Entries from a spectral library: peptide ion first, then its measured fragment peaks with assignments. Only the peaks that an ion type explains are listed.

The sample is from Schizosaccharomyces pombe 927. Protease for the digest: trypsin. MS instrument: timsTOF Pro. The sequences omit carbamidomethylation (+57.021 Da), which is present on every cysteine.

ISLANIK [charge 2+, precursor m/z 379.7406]
(260.195,43) y2
(271.173,35) y5-17^2
(299.173,131) internal-LAN
(357.214,67) y3-17
(374.240,129) y3
(386.199,338) internal-SLAN
(445.275,282) y4
(471.294,131) a5
(499.283,73) b5
(558.359,522) y5
(645.390,999) y6
Posterior probability: 99%

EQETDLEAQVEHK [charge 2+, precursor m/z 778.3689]
(369.143,207) b3-18
(413.209,513) y3
(512.281,312) y4
(603.229,296) b5
(640.341,151) y5
(688.319,339) a6
(698.294,312) b6-18
(705.330,195) y12-17^2
(711.376,999) y6
(716.309,236) b6
(769.371,133) precursor-18^2
(769.871,190) precursor-18^2 M+1
(840.425,224) y7
(935.502,175) y8-18
(953.505,530) y8
(1068.537,845) y9
(1169.582,137) y10
(1170.578,156) y10 M+1
(1555.725,711) precursor
Posterior probability: 99%

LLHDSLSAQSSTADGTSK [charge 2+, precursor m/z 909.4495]
(364.232,67) b3
(392.214,106) y4
(479.259,29) b4
(507.246,25) y5
(566.291,70) b5
(578.280,52) y6
(661.375,19) b6-18
(679.333,16) y7
(679.379,133) b6
(749.316,10) y8-17
(766.360,24) y8
(766.409,57) b7
(837.440,61) b8
(853.395,90) y9
(965.505,13) b9
(981.442,21) y10
(982.454,23) y10 M+1
(1052.495,25) y11
(1139.512,28) y12
(1573.712,30) y16-18
(1591.718,224) y16
(1817.887,999) precursor
Posterior probability: 99%

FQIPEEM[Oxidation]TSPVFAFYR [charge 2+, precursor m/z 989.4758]
(276.130,280) b2
(389.222,284) b3
(486.267,82) b4
(556.294,195) y4
(703.358,305) y5
(795.371,999) y13^2
(899.468,111) y7
(986.506,500) y8
(1234.599,80) y10
(1702.824,357) y14
(1977.943,659) precursor
Posterior probability: 99%

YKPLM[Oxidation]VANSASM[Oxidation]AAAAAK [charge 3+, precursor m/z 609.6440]
(360.224,224) y4
(431.258,269) y5
(457.248,301) internal-PLM[Oxidation]V
(502.297,706) b4
(528.283,301) internal-PLM[Oxidation]VA
(580.785,243) b11-18^2
(585.339,408) y7-64
(642.325,444) internal-PLM[Oxidation]VAN
(649.335,859) b5
(672.367,398) y8-64
(736.370,999) y8
(748.394,137) b6
(768.383,222) y16^2
(819.444,243) b7
(894.438,426) y10
(944.474,158) y11-64
(1008.478,240) y11
Posterior probability: 99%

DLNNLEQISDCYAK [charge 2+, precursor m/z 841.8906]
(381.215,120) y3
(440.177,182) b4-17
(457.202,513) b4
(541.248,263) y4
(542.295,213) a5
(553.260,244) b5-17
(570.289,302) b5
(656.268,295) y5
(743.299,999) y6
(810.359,166) b7-17
(827.388,261) b7
(833.377,117) precursor-17^2
(856.386,465) y7
(984.443,583) y8
(1113.486,266) y9
(1114.490,295) y9 M+1
Posterior probability: 99%